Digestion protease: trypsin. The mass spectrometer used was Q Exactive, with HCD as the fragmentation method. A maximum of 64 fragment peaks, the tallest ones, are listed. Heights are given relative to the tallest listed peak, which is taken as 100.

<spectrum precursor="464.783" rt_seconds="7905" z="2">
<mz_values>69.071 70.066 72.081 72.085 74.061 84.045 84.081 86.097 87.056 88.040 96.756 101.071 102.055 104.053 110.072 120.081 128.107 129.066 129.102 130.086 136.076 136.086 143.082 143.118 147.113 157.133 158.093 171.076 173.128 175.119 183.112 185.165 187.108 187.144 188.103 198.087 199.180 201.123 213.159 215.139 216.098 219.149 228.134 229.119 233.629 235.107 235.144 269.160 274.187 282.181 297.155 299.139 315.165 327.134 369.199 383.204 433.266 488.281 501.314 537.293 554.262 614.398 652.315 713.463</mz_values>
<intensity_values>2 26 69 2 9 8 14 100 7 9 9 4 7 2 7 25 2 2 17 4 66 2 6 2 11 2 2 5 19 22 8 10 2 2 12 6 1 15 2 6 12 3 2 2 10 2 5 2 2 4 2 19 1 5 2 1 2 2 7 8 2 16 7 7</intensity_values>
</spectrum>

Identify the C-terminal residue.
R, that is, arginine.

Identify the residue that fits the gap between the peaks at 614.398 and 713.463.
The difference is 99.065, which corresponds to valine (V), residue mass 99.068.

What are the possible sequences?
1. NTVLNIVR (very high, 98%)

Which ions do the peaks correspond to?
72.081  Imm-V
74.061  Imm-T
86.097  Imm-L/I
87.056  a1
158.093  y1-NH3
173.128  internal-TV-CO
175.119  y1
183.112  internal-TV-H2O
185.165  internal-VL-CO
188.103  a2
198.087  b2-H2O
201.123  internal-TV
213.159  internal-VL
216.098  b2
228.134  internal-LN
274.187  y2
297.155  b3-H2O
315.165  b3
501.314  y4
614.398  y5
713.463  y6

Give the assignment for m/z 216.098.
m/z 216.098 is assigned as b2, that is, the first 2 residues (NT), charge 1+.

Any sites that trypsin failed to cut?
Count: 0.

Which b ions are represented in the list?
b2 and b3.